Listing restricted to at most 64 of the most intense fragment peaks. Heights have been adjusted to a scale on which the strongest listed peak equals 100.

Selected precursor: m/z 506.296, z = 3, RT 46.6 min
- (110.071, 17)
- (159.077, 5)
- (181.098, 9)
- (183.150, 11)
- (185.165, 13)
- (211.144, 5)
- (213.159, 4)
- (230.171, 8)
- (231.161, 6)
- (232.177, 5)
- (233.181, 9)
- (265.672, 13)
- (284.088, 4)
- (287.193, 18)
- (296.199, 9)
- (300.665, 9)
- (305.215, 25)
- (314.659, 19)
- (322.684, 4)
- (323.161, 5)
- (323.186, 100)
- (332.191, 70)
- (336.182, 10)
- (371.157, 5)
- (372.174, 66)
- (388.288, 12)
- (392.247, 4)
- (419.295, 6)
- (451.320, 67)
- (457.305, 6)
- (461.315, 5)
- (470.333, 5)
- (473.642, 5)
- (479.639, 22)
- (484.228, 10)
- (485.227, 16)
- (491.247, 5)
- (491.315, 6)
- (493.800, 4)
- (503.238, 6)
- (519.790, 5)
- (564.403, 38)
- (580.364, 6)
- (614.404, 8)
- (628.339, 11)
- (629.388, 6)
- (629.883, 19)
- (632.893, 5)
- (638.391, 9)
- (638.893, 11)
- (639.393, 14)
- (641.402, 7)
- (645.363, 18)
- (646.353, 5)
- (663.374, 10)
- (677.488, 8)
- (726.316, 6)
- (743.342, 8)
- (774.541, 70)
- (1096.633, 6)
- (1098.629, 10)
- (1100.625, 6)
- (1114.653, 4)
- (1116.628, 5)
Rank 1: [TMTpro]-RS[Phospho]DPLLK[TMTpro]
Confidence in the match: almost certain, 99%
PTMs: a TMTpro tag on the N-terminus, phosphorylation on S2 and a TMTpro tag on K7
Monoisotopic mass: 1515.8671 Da
Explained intensity: 51%
Backbone bonds with an ion: 6 of 6
From protein: Protocadherin gamma-C3 (PCDHGC3, Q9UN70)
Position in protein: 768-774
Taxon: Homo sapiens
Peaks accounted for:
183.150: int(PL-CO)
211.144: int(PL)
231.161: b1++
265.672: b2-H3PO4++
305.215: cleaved tag
314.659: b2++
323.186: b3-H3PO4++
372.174: b3++
451.320: y1
461.315: b1
473.642: prec-H3PO4+++
564.403: y2
645.363: b3-H3PO4
677.488: y3
726.316: b3-NH3
743.342: b3
774.541: y4

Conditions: The sample under study is from Homo sapiens. Conditions of this sample: strain: HEC-50B; material: cells; time: 12 days culture; extract: phosphopeptides (Fe-NTA enrichment); mixed conditions: wild type and MAPK14 knockout, 2D monolayer and 3D spheroid; fraction: 1. Peptides were generated by digestion with trypsin. Instrument and fragmentation method: Orbitrap Exploris 480, HCD.